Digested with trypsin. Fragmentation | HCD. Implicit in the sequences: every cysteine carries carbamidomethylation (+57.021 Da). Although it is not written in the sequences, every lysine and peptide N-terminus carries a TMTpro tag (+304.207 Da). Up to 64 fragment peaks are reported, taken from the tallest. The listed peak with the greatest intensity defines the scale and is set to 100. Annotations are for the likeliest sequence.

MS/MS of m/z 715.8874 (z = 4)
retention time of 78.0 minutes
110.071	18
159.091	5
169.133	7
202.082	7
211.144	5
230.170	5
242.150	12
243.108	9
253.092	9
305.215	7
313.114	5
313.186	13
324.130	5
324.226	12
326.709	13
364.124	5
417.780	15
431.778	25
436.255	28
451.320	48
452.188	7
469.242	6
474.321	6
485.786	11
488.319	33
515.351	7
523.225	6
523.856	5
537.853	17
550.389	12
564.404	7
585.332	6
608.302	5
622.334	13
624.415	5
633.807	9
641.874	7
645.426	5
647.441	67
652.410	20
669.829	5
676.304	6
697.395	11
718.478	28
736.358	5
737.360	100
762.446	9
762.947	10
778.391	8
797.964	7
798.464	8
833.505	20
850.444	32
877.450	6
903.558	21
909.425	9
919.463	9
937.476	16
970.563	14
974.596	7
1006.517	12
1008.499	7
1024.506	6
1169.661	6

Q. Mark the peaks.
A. Imm-H 110.07 | Imm-W 159.09 | int SN 202.08 | int IQ 242.15 | int NQ 243.11 | int HD 253.09 | intact tag 305.22 | int QAI 313.19 | int HDA 324.13 | y(3)(2+) 324.23 | b(1) 436.26 | y(1) 451.32 | int AQHD 452.19 | y(6)(2+) 485.79 | y(2) 550.39 | y(8)(2+) 585.33 | b(2) 622.33 | y(9)(2+) 641.87 | y(3) 647.44 | y(10)-17(2+) 697.40 | y(4) 718.48 | b(3) 737.36 | y(11)(2+) 762.45 | y(11)(2+) iso1 762.95 | y(12)(2+) 797.96 | y(12)(2+) iso1 798.46 | y(5) 833.51 | b(4) 850.44 | b(5)-18 919.46 | b(5) 937.48 | y(6) 970.56 | b(6) 1024.51 | y(8) 1169.66

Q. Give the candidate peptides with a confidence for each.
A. MWDLSSNQAIQIAQHDAPVK
Assignment confidence: very high

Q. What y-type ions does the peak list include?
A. y1, y2, y3, y4, y5, y6, y8, y9, y11 and y12.

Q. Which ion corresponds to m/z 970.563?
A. The peak at m/z 970.563 is assigned to y(6), which represents the last 6 residues (HDAPVK), charge 1+.

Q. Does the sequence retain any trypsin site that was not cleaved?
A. It has none.